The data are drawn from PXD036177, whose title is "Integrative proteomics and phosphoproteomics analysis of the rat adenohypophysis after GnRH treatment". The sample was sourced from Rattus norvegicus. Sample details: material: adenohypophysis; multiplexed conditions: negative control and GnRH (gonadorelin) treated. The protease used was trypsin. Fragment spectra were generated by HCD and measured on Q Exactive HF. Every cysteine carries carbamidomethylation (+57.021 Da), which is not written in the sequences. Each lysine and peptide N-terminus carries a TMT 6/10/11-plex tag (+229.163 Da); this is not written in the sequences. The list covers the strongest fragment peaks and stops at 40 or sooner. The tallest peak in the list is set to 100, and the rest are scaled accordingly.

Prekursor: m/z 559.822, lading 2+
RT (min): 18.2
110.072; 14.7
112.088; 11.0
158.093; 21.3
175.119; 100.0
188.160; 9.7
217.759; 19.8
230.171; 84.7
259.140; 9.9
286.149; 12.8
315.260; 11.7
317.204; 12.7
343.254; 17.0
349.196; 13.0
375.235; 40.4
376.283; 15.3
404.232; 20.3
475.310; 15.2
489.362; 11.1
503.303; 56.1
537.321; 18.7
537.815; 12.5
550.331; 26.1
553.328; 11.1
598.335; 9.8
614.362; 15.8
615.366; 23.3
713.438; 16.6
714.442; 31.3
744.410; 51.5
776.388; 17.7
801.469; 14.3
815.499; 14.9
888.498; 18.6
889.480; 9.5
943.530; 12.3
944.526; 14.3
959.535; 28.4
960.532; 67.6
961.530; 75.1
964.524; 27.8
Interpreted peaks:
ion	m/z
y1 +R	175.119
y3 +VT	375.235
y8	776.388
b1 +L	343.254
b6	744.410
b8 +VT	944.526
y1-NH3	158.093
y2-NH3	259.140
a1	315.260
immonium R-NH3	112.088
whole tag	230.171
Putative peptide: LATGGDVTR [35%]
Precursor neutral mass: 1117.629 Da